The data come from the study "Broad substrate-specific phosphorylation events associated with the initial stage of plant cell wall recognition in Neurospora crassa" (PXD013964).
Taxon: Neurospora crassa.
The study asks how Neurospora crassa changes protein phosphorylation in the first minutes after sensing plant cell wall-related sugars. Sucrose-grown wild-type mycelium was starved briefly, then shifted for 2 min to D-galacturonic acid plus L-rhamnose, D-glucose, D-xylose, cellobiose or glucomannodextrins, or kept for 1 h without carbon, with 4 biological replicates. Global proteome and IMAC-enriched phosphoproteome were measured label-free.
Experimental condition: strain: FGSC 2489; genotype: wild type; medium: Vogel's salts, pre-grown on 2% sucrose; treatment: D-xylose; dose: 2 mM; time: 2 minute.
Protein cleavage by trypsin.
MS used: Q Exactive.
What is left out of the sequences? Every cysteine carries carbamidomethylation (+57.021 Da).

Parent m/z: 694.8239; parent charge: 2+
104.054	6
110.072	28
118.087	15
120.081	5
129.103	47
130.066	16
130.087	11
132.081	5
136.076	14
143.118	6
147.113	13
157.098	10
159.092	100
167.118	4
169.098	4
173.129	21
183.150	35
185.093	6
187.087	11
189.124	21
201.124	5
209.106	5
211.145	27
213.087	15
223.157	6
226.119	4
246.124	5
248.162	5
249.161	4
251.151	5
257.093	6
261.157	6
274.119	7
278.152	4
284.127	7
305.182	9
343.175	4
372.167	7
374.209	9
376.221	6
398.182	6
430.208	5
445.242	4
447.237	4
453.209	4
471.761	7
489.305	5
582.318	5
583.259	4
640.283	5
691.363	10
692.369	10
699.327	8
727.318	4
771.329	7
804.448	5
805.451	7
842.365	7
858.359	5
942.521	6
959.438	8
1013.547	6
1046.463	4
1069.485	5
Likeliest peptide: GVWSPYHGQGMAV
Confidence in the match: near certain, 99%
Competing matches: none close
Formula: C63H89N17O17S | Precursor error: -0.8 ppm | Backbone bonds with an ion: 7 of 12 | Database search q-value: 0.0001 | From protein: Large ribosomal subunit protein mL43 (mrpl51, Q7S300) | Protein positions: 126-138 | Taxon: Neurospora crassa | Measured neutral mass: 1387.633 Da | Order taken from the database: G1-V2, P5-Y6, H7-G10
Peak assignments:
118.087	y(1)
189.124	y(2)
699.327	y(7)
959.438	y(9)
1046.463	y(10)
157.098	b(2)
343.175	b(3)
430.208	b(4)
1069.485	b(10)
129.103	a(2)
185.093	internal SP
246.124	internal WS-CO
274.119	internal WS
398.182	internal PYH
583.259	internal PYHGQ
640.283	internal PYHGQG
104.054	imm. M
110.072	imm. H
136.076	imm. Y
159.092	imm. W